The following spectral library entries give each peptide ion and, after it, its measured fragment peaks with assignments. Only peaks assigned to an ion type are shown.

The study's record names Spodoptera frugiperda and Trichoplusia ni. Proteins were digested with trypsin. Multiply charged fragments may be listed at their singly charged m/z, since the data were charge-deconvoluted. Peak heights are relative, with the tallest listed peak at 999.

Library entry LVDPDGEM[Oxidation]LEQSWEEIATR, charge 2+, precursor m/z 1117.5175
175.119 105 y1
185.093 56 int(DP-28)
185.165 168 a2
213.087 96 int(DP)
213.160 86 b2
270.109 75 int(PDG)
276.167 128 y2
328.115 125 int(DPD)
328.185 122 b3
334.108 21 int(GEM[Oxidation])
347.204 401 y3
385.137 73 int(DPDG)
399.152 159 int(PDGE)
460.288 210 y4
546.189 82 int(PDGEM[Oxidation])
589.330 277 y5
659.271 100 int(PDGEM[Oxidation]L)
718.377 212 y6
726.334 53 b7
873.369 73 b8
904.459 376 y7
991.485 737 y8
1101.530 62 y9-18
1102.517 173 y9-17
1119.543 740 y9
1230.578 160 y10-18
1248.587 999 y10
1344.647 24 y11-17
1361.673 600 y11
1444.707 449 y12-64
1508.701 263 y12
1630.773 110 y14-64
1842.847 260 y16-64
1906.854 619 y16
1958.878 23 b17
Est. probability: 99%

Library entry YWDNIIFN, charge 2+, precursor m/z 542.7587
120.081 783 Imm-F
133.061 999 y1
136.076 114 Imm-Y
159.092 68 Imm-W
200.139 60 int(NI-28)
228.134 95 int(NI)
230.078 95 int(DN)
233.165 125 int(IF-28)
261.159 140 int(IF)
262.119 25 y2-18
263.103 457 y2-17
280.129 801 y2
302.114 24 int(WD)
322.156 123 a2
341.216 30 int(NII)
343.161 237 int(DNI)
350.152 248 b2
393.212 19 y3
416.157 137 int(WDN)
456.244 81 int(DNII)
465.178 142 b3
529.238 106 int(WDNI)
551.227 83 a4
562.192 57 b4-17
579.219 350 b4
664.308 313 a5
675.282 134 b5-17
692.304 526 b5
788.357 22 b6-17
805.391 104 b6
Est. probability: 99%

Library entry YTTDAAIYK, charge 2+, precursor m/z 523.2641
129.102 121 y1-18
130.086 31 y1-17
136.076 999 Imm-Y
147.113 119 y1
237.123 520 a2
247.109 56 b2-18
258.109 57 int(DAA)
265.118 151 b2
288.121 39 int(TDA)
310.175 463 y2
359.156 220 int(TDAA)
423.261 136 y3
565.340 157 y5
680.361 211 y6
781.408 881 y7
882.459 404 y8
Est. probability: 99%